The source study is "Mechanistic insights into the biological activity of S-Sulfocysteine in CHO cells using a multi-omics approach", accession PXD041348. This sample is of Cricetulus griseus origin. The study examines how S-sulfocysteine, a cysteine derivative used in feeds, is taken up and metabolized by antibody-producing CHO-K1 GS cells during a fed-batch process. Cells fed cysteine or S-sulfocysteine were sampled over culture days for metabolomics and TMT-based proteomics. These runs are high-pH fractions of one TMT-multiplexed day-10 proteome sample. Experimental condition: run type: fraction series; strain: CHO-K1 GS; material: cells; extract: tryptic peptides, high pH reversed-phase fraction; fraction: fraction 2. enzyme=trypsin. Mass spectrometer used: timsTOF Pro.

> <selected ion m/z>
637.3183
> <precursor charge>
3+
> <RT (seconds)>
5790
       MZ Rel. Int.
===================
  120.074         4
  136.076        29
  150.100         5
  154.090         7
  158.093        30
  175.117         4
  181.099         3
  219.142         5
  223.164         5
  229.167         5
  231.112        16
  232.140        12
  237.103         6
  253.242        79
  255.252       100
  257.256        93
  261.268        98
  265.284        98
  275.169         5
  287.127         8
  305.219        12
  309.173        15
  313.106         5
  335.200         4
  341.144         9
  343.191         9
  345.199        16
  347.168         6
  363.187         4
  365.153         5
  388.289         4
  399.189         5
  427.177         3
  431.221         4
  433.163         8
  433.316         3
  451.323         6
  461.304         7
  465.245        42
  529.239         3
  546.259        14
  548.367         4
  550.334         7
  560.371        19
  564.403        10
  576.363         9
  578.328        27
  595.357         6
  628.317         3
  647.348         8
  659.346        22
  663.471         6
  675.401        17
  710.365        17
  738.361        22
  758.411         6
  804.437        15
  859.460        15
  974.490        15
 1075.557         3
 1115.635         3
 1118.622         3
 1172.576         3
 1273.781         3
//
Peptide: (tmtpro)-C(cam)LC(cam)PTDTVLQADGR - 99%
Modified residues: a TMTpro tag on the N-terminus, carbamidomethylation on C1 and carbamidomethylation on C3
Mass error: -1.4 ppm
Intensity explained: 24%
From protein: Thrombomodulin (Thbd, A0A8C2LUW1)
Residues: 265-278
Order taken from the database: Q10-A11
Labelled peaks: 158.09: y1-17, 175.12: y1, 232.14: y2, 347.17: y3, 465.25: b1, 529.24: y5-17, 546.26: y5, 550.33: a2, 578.33: b2, 659.35: y6, 710.37: a3, 738.36: b3, 758.41: y7, 859.46: y8, 974.49: y9, 1075.56: y10, 1172.58: y11
Apparently also in the isolation window: (tmtpro)-GVVDEQASSAVLK(tmtpro), charge 3, m/z 637.71; its peaks: 461.30: b2, 560.37: b3, 564.40: y2, 663.47: y3, 675.40: b4, 804.44: b5